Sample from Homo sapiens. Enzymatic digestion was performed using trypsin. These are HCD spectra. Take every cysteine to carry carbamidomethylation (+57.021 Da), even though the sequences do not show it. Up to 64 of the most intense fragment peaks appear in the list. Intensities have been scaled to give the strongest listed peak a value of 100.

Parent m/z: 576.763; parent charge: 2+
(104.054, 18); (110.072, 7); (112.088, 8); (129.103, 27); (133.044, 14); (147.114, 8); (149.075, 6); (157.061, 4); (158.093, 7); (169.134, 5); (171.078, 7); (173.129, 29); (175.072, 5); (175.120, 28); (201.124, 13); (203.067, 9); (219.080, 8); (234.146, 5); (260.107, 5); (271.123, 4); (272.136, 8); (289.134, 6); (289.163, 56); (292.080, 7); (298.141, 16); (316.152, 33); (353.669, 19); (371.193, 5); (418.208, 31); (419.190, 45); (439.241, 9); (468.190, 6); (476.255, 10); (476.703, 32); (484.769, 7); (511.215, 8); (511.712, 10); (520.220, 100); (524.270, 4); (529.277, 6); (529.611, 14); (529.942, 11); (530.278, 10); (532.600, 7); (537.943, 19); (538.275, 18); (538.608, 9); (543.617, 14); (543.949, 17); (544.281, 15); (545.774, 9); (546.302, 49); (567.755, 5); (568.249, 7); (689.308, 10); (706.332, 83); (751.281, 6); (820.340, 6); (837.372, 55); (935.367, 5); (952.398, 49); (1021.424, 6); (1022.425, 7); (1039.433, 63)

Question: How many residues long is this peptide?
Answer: Residues: 9.

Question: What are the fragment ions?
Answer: y1 175.12, y2 289.16, y3 418.21, y4 546.30, y5 706.33, y5²⁺ 353.67, y6 837.37, y6²⁺ 419.19, y7 952.40, y7²⁺ 476.70, y8 1039.43, y8²⁺ 520.22, b2 201.12, b3 316.15, y1-NH3 158.09, y2-NH3 272.14, y4-NH3 529.28, y5-NH3 689.31, y6-NH3 820.34, y7-NH3 935.37, y7-NH3²⁺ 468.19, y8-H2O 1021.42, y8-H2O²⁺ 511.22, y8-NH3²⁺ 511.71, b3-H2O 298.14, a2 173.13, precursor-H2O²⁺ 567.76, precursor-NH3²⁺ 568.25, int SD-CO 175.07, int SD 203.07, int CK 289.13, int MC 292.08, imm. M 104.05, imm. R-NH3 112.09, imm. C(cam) 133.04, y8-H2O iso1 1022.43

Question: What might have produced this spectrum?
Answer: ISDMCKENR
Match confidence: 0.99

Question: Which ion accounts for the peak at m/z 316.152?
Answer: m/z 316.152: b3, the first 3 residues (ISD), charge 1+.